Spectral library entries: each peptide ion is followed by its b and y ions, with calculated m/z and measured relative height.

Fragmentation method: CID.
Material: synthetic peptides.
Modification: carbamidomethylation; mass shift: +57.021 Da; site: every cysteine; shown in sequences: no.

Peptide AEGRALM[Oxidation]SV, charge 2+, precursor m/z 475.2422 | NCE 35
<peaks>
201.087 Th / 19 "b2+"
205.118 Th / 51 "y2+"
243.127 Th / 2 "b5++"
258.108 Th / 2 "b3+"
346.692 Th / 2 "y6++"
352.154 Th / 24 "y3+"
373.187 Th / 28 "b7++"
375.202 Th / 11 "y7++"
414.210 Th / 10 "b4+"
416.703 Th / 100 "b8++"
439.724 Th / 14 "y8++"
465.238 Th / 44 "y4+"
485.247 Th / 5 "b5+"
536.275 Th / 4 "y5+"
598.331 Th / 40 "b6+"
692.376 Th / 4 "y6+"
745.366 Th / 92 "b7+"
749.397 Th / 45 "y7+"
832.398 Th / 13 "b8+"
</peaks>

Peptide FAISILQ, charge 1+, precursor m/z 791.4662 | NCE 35
<peaks>
260.160 Th / 9 "y2+"
332.197 Th / 9 "b3+"
373.245 Th / 11 "y3+"
419.229 Th / 27 "b4+"
460.277 Th / 18 "y4+"
532.313 Th / 82 "b5+"
573.361 Th / 23 "y5+"
644.398 Th / 2 "y6+"
645.397 Th / 100 "b6+"
</peaks>

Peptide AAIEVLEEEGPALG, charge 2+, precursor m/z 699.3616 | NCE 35
<peaks>
256.166 Th / 3 "b3+"
357.213 Th / 8 "y4+"
385.208 Th / 8 "b4+"
414.235 Th / 16 "y5+"
484.277 Th / 37 "b5+"
543.277 Th / 13 "y6+"
597.361 Th / 74 "b6+"
672.320 Th / 92 "y7+"
726.403 Th / 100 "b7+"
801.362 Th / 61 "y8+"
855.446 Th / 18 "b8+"
914.447 Th / 50 "y9+"
984.488 Th / 32 "b9+"
1013.515 Th / 11 "y10+"
1041.510 Th / 18 "b10+"
1142.558 Th / 11 "y11+"
1209.600 Th / 74 "b12+"
</peaks>